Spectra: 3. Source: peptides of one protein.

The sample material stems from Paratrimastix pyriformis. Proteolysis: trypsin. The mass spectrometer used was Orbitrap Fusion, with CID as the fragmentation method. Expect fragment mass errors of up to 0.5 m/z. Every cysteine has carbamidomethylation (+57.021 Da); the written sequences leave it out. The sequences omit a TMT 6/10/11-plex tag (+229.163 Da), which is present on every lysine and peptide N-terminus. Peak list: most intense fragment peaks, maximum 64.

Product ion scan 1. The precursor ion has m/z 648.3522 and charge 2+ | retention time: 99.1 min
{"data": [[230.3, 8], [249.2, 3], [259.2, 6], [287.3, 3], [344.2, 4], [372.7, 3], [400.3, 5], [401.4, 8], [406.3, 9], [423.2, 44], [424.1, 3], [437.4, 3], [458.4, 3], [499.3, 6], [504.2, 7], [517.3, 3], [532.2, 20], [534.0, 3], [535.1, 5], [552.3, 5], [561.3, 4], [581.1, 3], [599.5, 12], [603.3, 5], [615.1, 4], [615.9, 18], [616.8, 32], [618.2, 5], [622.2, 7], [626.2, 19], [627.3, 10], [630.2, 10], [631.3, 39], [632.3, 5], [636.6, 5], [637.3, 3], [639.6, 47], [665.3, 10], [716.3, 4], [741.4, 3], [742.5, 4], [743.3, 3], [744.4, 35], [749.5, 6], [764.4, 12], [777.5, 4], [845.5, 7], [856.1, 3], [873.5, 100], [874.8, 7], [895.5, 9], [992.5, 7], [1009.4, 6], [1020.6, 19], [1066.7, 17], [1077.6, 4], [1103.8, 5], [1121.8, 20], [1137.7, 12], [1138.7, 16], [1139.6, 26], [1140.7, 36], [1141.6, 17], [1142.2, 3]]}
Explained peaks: 423.2 -> y3+ +FTR, 552.3 -> y4+ +E, 665.3 -> y5+ +L, 764.4 -> y6+ +V, 895.5 -> y7+ +M, 287.3 -> b1+ +G, 401.4 -> b2+ +N, 532.2 -> b3+ +M, 631.3 -> b4+ +V, 744.4 -> b5+ +L, 873.5 -> b6+ +E, 1020.6 -> b7+ +F, 406.3 -> y3-NH3+, 603.3 -> a4+, 845.5 -> a6+, 639.6 -> parent-H2O++, 424.1 -> y3+ isotope, 632.3 -> b4+ isotope
ID: GNMVLEFTR (99%)

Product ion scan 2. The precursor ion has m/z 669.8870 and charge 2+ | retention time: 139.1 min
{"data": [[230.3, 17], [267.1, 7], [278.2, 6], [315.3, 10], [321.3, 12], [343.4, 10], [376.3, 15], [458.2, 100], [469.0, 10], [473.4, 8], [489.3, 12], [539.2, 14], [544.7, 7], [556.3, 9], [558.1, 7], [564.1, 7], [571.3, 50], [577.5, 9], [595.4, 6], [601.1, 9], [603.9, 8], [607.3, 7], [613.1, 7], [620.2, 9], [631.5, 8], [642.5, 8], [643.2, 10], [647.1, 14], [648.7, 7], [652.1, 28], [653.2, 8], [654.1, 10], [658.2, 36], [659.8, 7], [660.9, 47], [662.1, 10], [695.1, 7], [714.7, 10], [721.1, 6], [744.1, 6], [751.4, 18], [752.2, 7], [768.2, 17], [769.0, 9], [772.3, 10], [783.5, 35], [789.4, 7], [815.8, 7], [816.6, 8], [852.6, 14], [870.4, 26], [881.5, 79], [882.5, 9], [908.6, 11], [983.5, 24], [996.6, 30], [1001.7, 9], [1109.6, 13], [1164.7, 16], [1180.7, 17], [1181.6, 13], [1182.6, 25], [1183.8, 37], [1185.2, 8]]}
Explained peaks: 469.0 -> y3+ +MYR, 556.3 -> y4+ +S, 768.2 -> y6+ +VI, 881.5 -> y7+ +L, 996.6 -> y8+ +D, 343.4 -> b1+ +L, 458.2 -> b2+ +D, 571.3 -> b3+ +L, 783.5 -> b5+ +VI, 870.4 -> b6+ +S, 1001.7 -> b7+ +M, 1164.7 -> b8+ +Y, 539.2 -> y4-NH3+, 751.4 -> y6-NH3+, 852.6 -> b6-H2O+, 983.5 -> b7-H2O+, 315.3 -> a1+, 642.5 -> a4+, 660.9 -> parent-H2O++, 769.0 -> y6+ isotope, 882.5 -> y7+ isotope
ID: LDLVISMYR (99%)

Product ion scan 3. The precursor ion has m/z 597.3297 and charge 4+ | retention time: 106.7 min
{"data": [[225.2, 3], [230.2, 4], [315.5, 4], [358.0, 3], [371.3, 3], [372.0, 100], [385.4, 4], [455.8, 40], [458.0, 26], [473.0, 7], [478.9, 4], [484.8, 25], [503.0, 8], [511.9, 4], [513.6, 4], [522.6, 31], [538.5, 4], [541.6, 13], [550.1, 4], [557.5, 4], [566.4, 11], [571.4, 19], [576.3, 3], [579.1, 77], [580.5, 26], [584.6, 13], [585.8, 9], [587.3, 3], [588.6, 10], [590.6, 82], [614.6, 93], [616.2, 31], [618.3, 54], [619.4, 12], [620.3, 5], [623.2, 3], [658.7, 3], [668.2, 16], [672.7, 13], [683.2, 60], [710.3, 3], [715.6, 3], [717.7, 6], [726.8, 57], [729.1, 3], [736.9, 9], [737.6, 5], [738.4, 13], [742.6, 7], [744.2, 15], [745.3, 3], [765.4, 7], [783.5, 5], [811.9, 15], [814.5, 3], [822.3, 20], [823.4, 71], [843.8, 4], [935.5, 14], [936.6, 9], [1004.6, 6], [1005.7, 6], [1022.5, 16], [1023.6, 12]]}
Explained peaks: 385.4 -> y3+ +PLR, 742.6 -> y4+ +K, 372.0 -> y4++, 458.0 -> y6++ +GD, 579.1 -> y8++ +IE, 614.6 -> y9++ +A, 683.2 -> y10++ +H, 455.8 -> y10+++, 726.8 -> y11++ +S, 484.8 -> y11+++, 811.9 -> y13++ +GL, 541.6 -> y13+++, 590.6 -> y14+++ +F, 618.3 -> b3+ +ICD, 822.3 -> b5+ +FG, 935.5 -> b6+ +L, 580.5 -> b8++ +SH, 616.2 -> b9++ +A, 672.7 -> b10++ +I, 736.9 -> b11++ +E, 823.4 -> b13++ +GD, 668.2 -> b14+++ +K, 738.4 -> b16+++ +PL, 1004.6 -> b7-H2O+, 571.4 -> b8-H2O++, 522.6 -> y12+++ or y7++, 1022.5 -> b7+ or y16++, 619.4 -> b3+ isotope, 936.6 -> b6+ isotope
ID: ICDFGLSHAIEGDKPLR (99%)

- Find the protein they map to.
  CBL-interacting protein kinase 23 (PAPYR_619, A0ABQ8UU28).

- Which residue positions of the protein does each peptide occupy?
  ICDFGLSHAIEGDKPLR (323-339), LDLVISMYR (581-589), GNMVLEFTR (593-601).

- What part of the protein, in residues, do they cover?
  covered=35; length=621 residues; coverage=6%